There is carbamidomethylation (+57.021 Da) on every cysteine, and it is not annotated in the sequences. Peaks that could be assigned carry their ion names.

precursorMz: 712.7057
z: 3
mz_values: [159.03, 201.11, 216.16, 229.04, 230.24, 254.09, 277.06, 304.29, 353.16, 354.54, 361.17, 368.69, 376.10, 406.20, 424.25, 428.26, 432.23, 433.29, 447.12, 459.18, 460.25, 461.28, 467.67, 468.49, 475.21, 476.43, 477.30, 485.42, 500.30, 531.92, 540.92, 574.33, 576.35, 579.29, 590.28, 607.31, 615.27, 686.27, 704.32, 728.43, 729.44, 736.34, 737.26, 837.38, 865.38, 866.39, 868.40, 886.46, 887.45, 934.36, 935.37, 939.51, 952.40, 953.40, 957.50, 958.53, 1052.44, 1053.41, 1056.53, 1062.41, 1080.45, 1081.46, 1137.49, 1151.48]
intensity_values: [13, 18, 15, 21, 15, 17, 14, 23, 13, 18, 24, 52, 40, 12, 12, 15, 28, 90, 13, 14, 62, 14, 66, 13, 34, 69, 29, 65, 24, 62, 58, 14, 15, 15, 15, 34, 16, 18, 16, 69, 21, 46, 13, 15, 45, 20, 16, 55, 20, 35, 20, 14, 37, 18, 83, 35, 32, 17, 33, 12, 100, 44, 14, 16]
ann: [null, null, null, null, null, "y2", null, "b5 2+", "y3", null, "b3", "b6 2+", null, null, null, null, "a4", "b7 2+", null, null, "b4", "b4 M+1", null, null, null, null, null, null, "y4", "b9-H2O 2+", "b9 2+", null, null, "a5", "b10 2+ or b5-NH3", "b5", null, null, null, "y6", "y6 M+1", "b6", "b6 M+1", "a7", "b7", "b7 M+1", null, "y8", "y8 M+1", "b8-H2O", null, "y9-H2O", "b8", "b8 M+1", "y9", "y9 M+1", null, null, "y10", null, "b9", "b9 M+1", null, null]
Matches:
#1 R(+10)GHVFEESQVAGTPMFVVK(+8) - 0.99
Calculated monoisotopic mass: 2135.0953 Da
Precursor mass error: +0.0 ppm
Backbone bonds with an ion: 13 of 18
Protein: Elongation factor 2 (EEF2, P13639)

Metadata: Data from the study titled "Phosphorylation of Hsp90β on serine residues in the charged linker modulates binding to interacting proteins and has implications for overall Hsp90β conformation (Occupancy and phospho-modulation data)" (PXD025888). The sample was prepared from Homo sapiens. Analysis was carried out on Orbitrap Fusion. Fragments were measured at unit resolution, so match them within 0.5 m/z.